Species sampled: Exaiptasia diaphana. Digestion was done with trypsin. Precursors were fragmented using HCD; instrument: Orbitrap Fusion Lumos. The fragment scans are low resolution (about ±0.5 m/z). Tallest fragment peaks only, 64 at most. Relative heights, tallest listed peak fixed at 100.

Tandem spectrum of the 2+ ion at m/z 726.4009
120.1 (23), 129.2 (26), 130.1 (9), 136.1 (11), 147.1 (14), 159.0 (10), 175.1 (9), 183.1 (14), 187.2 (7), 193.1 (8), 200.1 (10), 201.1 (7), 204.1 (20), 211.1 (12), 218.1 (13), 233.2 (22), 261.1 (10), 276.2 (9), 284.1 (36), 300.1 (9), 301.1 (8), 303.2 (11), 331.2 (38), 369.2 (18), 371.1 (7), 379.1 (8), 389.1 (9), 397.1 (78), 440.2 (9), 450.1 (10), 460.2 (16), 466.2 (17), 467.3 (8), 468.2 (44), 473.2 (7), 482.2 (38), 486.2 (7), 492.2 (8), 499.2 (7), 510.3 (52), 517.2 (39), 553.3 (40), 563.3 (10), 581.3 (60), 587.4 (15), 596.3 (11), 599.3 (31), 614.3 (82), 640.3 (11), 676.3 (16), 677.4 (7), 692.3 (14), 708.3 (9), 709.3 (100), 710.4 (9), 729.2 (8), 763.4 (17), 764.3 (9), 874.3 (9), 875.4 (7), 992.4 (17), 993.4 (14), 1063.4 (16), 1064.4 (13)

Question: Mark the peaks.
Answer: Imm-F at 120.1, Imm-Y at 136.1, y1 at 147.1, y2-NH3 at 187.2, y2 at 204.1, a2 at 233.2, b2 at 261.1, y3 at 303.2, b3-H2O at 371.1, b3 at 389.1, b4 at 460.2, y4 at 466.2, y11++ at 596.3, y6 at 676.3, y6 iso1 at 677.4, y7 at 763.4, y7 iso1 at 764.3, y9 at 992.4, y9 iso1 at 993.4, y10 at 1063.4, y10 iso1 at 1064.4

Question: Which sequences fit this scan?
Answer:
  LFQATQSPIYVGK (confident)

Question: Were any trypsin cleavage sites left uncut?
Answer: It has none.